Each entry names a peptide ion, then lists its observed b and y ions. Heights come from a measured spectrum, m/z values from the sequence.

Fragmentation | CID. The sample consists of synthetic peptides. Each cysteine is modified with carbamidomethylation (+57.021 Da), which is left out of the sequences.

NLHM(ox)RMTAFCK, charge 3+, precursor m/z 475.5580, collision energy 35
> 147.11 7.1 (y1)
> 154.08 0.4 (y2 2+)
> 183.10 7.9 (b3 2+)
> 228.13 5.8 (b2)
> 263.13 2.8 (y4 2+)
> 307.14 3.0 (y2)
> 313.65 3.4 (y5 2+)
> 365.19 5.0 (b3)
> 400.19 57.3 (b6 2+)
> 450.71 14.2 (b7 2+)
> 454.21 93.2 (y3)
> 457.22 61.1 (y7 2+)
> 486.23 4.9 (b8 2+)
> 512.23 3.6 (b4)
> 525.25 5.6 (y4)
> 530.74 34.1 (y8 2+)
> 559.77 6.5 (b9 2+)
> 599.27 100.0 (y9 2+)
> 626.30 12.9 (y5)
> 639.78 16.9 (b10 2+)
> 655.81 9.2 (y10 2+)
> 668.33 5.0 (b5)
> 757.34 2.7 (y6)
> 799.37 0.4 (b6)
> 900.42 0.4 (b7)
> 913.44 0.5 (y7)
> 971.45 0.3 (b8)
> 1118.52 0.1 (b9)

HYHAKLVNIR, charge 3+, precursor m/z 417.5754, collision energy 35
> 175.12 23.2 (y1)
> 219.60 7.5 (b3 2+)
> 251.16 28.3 (y4 2+)
> 255.12 3.9 (b4 2+)
> 288.20 15.3 (y2)
> 301.13 41.3 (b2)
> 307.70 7.3 (y5 2+)
> 319.16 100.0 (b5 2+)
> 371.75 30.1 (y6 2+)
> 375.71 82.7 (b6 2+)
> 402.25 55.8 (y3)
> 407.27 25.9 (y7 2+)
> 425.24 4.9 (b7 2+)
> 438.19 9.9 (b3)
> 475.80 60.9 (y8 2+)
> 482.26 12.5 (b8 2+)
> 501.31 80.0 (y4)
> 509.23 29.7 (b4)
> 538.80 9.6 (b9 2+)
> 557.33 73.8 (y9 2+)
> 614.40 89.4 (y5)
> 637.32 9.9 (b5)
> 742.49 7.1 (y6)
> 750.40 1.2 (b6)
> 813.53 6.4 (y7)
> 849.47 0.1 (b7)
> 963.52 0.3 (b8)

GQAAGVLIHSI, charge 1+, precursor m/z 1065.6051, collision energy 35
> 328.16 0.7 (b4)
> 356.19 11.3 (y3)
> 385.18 0.7 (b5)
> 469.28 8.7 (y4)
> 484.25 2.9 (b6)
> 582.36 15.8 (y5)
> 597.34 13.5 (b7)
> 681.43 2.6 (y6)
> 710.42 25.0 (b8)
> 738.45 9.2 (y7)
> 809.49 10.9 (y8)
> 847.48 100.0 (b9)
> 880.53 12.0 (y9)
> 934.51 76.4 (b10)
> 1008.58 0.3 (y10)

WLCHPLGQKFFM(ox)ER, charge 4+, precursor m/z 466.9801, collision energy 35
> 175.12 0.8 (y1)
> 226.10 0.4 (y3 2+)
> 291.81 0.4 (y6 3+)
> 299.64 1.2 (y4 2+)
> 300.17 4.1 (b2)
> 304.16 0.4 (y2)
> 334.50 0.3 (y7 3+)
> 347.66 0.3 (b5 2+)
> 353.51 0.5 (y8 3+)
> 373.17 3.6 (y5 2+)
> 374.20 0.3 (b9 3+)
> 391.20 0.7 (y9 3+)
> 404.20 1.1 (b6 2+)
> 423.55 100.0 (y10 3+)
> 437.22 0.4 (y6 2+)
> 451.20 7.8 (y3)
> 460.20 4.5 (b3)
> 469.24 1.3 (y11 3+)
> 472.24 0.1 (b11 3+)
> 496.74 0.4 (b8 2+)
> 501.25 1.1 (y7 2+)
> 522.58 85.6 (y12 3+)
> 529.76 18.5 (y8 2+)
> 560.28 65.7 (y13 3+)
> 560.79 65.7 (b9 2+)
> 586.30 5.9 (y9 2+)
> 597.26 5.1 (b4)
> 598.27 5.5 (y4)
> 634.32 1.1 (b10 2+)
> 634.83 15.7 (y10 2+)
> 694.31 0.7 (b5)
> 703.36 4.7 (y11 2+)
> 745.33 2.4 (y5)
> 781.38 0.1 (b12 2+)
> 783.37 0.4 (y12 2+)
> 807.40 0.2 (b6)
> 864.42 0.1 (b7)
> 873.43 0.1 (y6)
> 992.48 0.1 (b8)
> 1058.51 0.1 (y8)
> 1171.59 0.1 (y9)

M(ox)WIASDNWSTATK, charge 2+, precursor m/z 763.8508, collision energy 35
> 248.16 3.5 (y2)
> 319.20 3.4 (y3)
> 334.12 27.7 (b2)
> 347.18 2.4 (y6 2+)
> 404.20 2.3 (y7 2+)
> 420.25 6.2 (y4)
> 447.21 46.5 (b3)
> 505.23 5.5 (y9 2+)
> 507.28 13.4 (y5)
> 518.24 16.9 (b4)
> 597.29 9.0 (y11 2+)
> 605.28 7.2 (b5)
> 690.33 6.6 (y12 2+)
> 693.36 8.3 (y6)
> 720.30 15.9 (b6)
> 807.40 10.3 (y7)
> 834.35 4.2 (b7)
> 922.43 16.1 (y8)
> 1009.46 52.1 (y9)
> 1020.42 5.8 (b8)
> 1080.50 100.0 (y10)
> 1107.46 4.4 (b9)
> 1193.58 34.1 (y11)
> 1208.50 1.4 (b10)
> 1279.54 3.4 (b11)
> 1379.66 5.3 (y12)
> 1380.59 6.7 (b12)

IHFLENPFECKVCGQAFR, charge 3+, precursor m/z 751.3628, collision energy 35
> 251.15 34.6 (b2)
> 256.15 0.5 (b4 2+)
> 261.15 11.3 (y4 2+)
> 322.19 9.7 (y2)
> 377.70 6.5 (b6 2+)
> 393.22 9.7 (y3)
> 398.22 48.8 (b3)
> 419.21 7.9 (y7 2+)
> 426.22 4.5 (b7 2+)
> 483.25 20.0 (y8 2+)
> 511.30 17.8 (b4)
> 521.28 15.0 (y4)
> 563.27 42.9 (y9 2+)
> 564.28 29.0 (b9 2+)
> 578.30 32.5 (y5)
> 640.35 50.9 (b5)
> 644.29 71.8 (b10 2+)
> 708.34 82.3 (b11 2+)
> 754.39 6.6 (b6)
> 757.88 14.2 (b12 2+)
> 837.40 66.5 (y7)
> 837.89 66.5 (b13 2+)
> 851.44 17.7 (b7)
> 866.40 23.7 (b14 2+)
> 871.39 100.0 (y14 2+)
> 930.43 55.7 (b15 2+)
> 965.50 37.4 (y8)
> 965.95 37.4 (b16 2+)
> 998.51 58.1 (b8)
> 1039.48 20.0 (b17 2+)
> 1070.00 22.4 (y17 2+)
> 1125.53 18.1 (y9)
> 1127.55 39.5 (b9)
> 1254.57 6.5 (y10)
> 1287.58 22.7 (b10)
> 1415.68 2.7 (b11)
> 1612.74 1.6 (y13)

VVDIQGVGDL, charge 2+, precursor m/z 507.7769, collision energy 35
> 199.14 1.3 (b2)
> 247.13 48.2 (y2)
> 304.15 37.4 (y3)
> 314.17 8.0 (b3)
> 403.22 3.6 (y4)
> 427.26 30.7 (b4)
> 460.24 64.4 (y5)
> 555.31 62.8 (b5)
> 588.30 35.6 (y6)
> 612.34 5.0 (b6)
> 701.38 6.9 (y7)
> 711.40 100.0 (b7)
> 768.43 4.6 (b8)
> 816.41 2.3 (y8)
> 883.45 45.8 (b9)

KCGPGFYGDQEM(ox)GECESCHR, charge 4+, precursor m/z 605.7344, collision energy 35
> 173.58 0.3 (b3 2+)
> 175.12 0.3 (y1)
> 187.09 0.1 (y4 3+)
> 230.10 0.2 (y5 3+)
> 250.62 0.2 (b5 2+)
> 280.12 1.3 (y4 2+)
> 283.44 1.4 (y6 3+)
> 289.13 0.7 (b2)
> 312.18 0.4 (y2)
> 324.15 4.8 (b6 2+)
> 326.46 0.2 (y7 3+)
> 344.65 0.2 (y5 2+)
> 345.46 0.1 (y8 3+)
> 346.15 1.6 (b3)
> 394.48 1.2 (y9 3+)
> 405.68 26.3 (b7 2+)
> 424.66 2.9 (y6 2+)
> 434.19 9.9 (b8 2+)
> 443.21 0.6 (b4)
> 472.21 0.3 (y3)
> 480.18 5.2 (y11 3+)
> 489.18 0.6 (y7 2+)
> 491.71 11.1 (b9 2+)
> 500.23 6.0 (b5)
> 517.69 4.2 (y8 2+)
> 518.52 14.7 (y12 3+)
> 537.53 21.7 (y13 3+)
> 555.74 7.5 (b10 2+)
> 559.24 2.4 (y4)
> 591.21 7.4 (y9 2+)
> 591.88 67.6 (y14 3+)
> 620.26 3.9 (b11 2+)
> 640.90 4.1 (y15 3+)
> 647.30 35.8 (b6)
> 655.73 12.2 (y10 2+)
> 659.91 1.1 (y16 3+)
> 688.28 1.1 (y5)
> 692.26 1.0 (y17 3+)
> 693.78 2.7 (b12 2+)
> 711.27 13.4 (y18 3+)
> 719.76 11.9 (y11 2+)
> 722.29 1.1 (b13 2+)
> 749.27 1.2 (b19 3+)
> 777.27 26.9 (y12 2+)
> 786.81 1.2 (b14 2+)
> 805.79 100.0 (y13 2+)
> 810.36 13.4 (b7)
> 848.31 0.4 (y6)
> 867.38 4.3 (b8)
> 887.32 21.9 (y14 2+)
> 931.34 1.2 (b16 2+)
> 960.85 1.1 (y15 2+)
> 974.86 0.1 (b17 2+)
> 982.41 2.7 (b9)
> 1110.47 0.5 (b10)
> 1239.51 0.1 (b11)

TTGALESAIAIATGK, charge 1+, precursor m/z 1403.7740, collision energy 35
> 444.25 2.7 (b5)
> 489.30 18.9 (y5)
> 560.34 61.8 (y6)
> 573.29 12.6 (b6)
> 660.32 5.2 (b7)
> 673.42 39.5 (y7)
> 731.36 24.4 (b8)
> 744.46 19.9 (y8)
> 831.49 51.8 (y9)
> 844.44 44.0 (b9)
> 915.48 100.0 (b10)
> 960.54 26.2 (y10)
> 1028.56 74.0 (b11)
> 1073.62 20.8 (y11)
> 1099.60 23.9 (b12)
> 1144.66 9.6 (y12)
> 1200.65 14.4 (b13)
> 1201.68 54.2 (y13)
> 1257.67 8.0 (b14)
> 1302.73 9.0 (y14)